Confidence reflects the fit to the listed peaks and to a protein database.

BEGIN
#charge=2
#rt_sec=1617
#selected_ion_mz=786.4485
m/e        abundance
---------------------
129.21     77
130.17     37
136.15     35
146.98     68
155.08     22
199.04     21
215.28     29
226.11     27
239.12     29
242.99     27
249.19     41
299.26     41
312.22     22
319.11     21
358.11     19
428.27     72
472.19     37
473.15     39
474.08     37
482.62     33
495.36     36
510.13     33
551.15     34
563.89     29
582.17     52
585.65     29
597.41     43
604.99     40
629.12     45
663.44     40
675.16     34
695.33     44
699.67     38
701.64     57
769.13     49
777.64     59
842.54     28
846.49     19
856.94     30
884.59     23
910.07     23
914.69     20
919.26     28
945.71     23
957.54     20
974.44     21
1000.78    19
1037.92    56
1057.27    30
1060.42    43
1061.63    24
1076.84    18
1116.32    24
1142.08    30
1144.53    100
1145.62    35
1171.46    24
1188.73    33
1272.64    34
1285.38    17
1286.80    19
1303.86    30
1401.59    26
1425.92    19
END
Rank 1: AVVNKDVFRDPALK
Match confidence: 0.99
Molecular formula: C71H118N20O20
Mass error: -0.4 ppm
Explained intensity: 28%
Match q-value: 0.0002
Peak assignments:
146.98  y1
242.99  y2-NH3
428.27  y4
473.15  y8^2
701.64  y12^2
777.64  p-H2O^2
846.49  y7
945.71  y8
1060.42  y9
1144.53  b10
1145.62  b10 M+1
1188.73  y10
1401.59  y12
1425.92  b13

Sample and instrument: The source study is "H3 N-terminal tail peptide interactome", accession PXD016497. Source species: Xenopus laevis. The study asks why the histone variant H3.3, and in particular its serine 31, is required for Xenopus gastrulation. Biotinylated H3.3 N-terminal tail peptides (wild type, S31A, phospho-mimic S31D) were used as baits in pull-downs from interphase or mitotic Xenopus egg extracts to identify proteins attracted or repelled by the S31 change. Conditions of this sample: material: egg extract; extract: biotinylated H3.3 N-terminal tail peptide pull-down, streptavidin beads. Peptides were generated by digestion with trypsin. Recorded with HCD fragmentation (instrument: Orbitrap Fusion). Fragment m/z values are accurate only to about 0.5.